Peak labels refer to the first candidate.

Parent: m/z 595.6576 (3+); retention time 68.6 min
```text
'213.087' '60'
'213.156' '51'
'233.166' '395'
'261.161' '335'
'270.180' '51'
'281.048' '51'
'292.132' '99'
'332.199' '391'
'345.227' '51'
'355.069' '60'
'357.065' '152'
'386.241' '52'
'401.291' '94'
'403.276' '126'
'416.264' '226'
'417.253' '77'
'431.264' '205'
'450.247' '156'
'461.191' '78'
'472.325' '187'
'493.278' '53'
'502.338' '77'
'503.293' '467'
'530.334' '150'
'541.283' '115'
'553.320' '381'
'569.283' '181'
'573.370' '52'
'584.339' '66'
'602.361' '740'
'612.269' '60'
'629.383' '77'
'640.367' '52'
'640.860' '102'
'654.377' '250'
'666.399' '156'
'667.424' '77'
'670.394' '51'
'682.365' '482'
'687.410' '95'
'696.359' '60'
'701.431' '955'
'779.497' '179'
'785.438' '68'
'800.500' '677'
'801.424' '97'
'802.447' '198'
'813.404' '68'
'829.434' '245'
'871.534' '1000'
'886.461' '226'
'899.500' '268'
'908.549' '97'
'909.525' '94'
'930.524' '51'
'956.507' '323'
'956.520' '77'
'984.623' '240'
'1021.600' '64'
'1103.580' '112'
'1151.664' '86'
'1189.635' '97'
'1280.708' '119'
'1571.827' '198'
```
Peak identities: 401.291 y_3, 450.247 y_8(2+), 472.325 y_4, 569.283 b_4, 573.370 y_5, 670.394 y_6-NH3, 682.365 b_5, 687.410 y_6, 802.447 y_7, 829.434 b_6, 886.461 b_7, 899.500 y_8, 956.520 y_9, 1103.580 y_10
Likeliest peptide: REPWLFGPDNTALIR [probable, 90%]
Modified residues: none
Theoretical neutral mass: 1783.9370 Da
Matched intensity: 20%
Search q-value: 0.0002

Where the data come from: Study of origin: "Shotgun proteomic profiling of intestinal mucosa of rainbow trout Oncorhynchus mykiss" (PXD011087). Sampled organism(s): Oncorhynchus mykiss. Recorded for this sample: material: posterior intestinal mucosa; treatment: Yersinia ruckeri biotype 1 (CSF007-82) bath exposure; time: 3 days post exposure; extract: FASP tryptic digest. The proteins were cleaved with trypsin. What were the spectra measured on? TripleTOF 5600.